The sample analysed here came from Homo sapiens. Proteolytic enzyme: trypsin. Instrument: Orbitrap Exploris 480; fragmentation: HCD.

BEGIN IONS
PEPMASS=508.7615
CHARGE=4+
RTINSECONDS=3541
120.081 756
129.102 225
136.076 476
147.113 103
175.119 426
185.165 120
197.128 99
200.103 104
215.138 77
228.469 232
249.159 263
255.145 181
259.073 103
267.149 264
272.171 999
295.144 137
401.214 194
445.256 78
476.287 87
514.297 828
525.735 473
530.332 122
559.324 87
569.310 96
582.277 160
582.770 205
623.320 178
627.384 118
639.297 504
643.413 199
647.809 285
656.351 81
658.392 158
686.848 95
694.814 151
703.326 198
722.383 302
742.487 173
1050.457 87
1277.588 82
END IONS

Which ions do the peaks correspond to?
| m/z | ion |
|---|---|
| 136.076 | imm Y |
| 175.119 | y1 |
| 249.159 | a2 |
| 255.145 | y2-17 |
| 272.171 | y2 |
| 401.214 | y3 |
| 514.297 | y4 |
| 525.735 | b8(2+) |
| 582.277 | b9(2+) |
| 627.384 | y5 |
| 639.297 | b10(2+) |
| 694.814 | b11-17(2+) |
| 703.326 | b11(2+) |
| 1050.457 | b8 |
| 1277.588 | b10 |

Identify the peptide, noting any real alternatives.
LYSDRHYDLNQLLEPR
Probability: 99%
Not ruled out: none in contention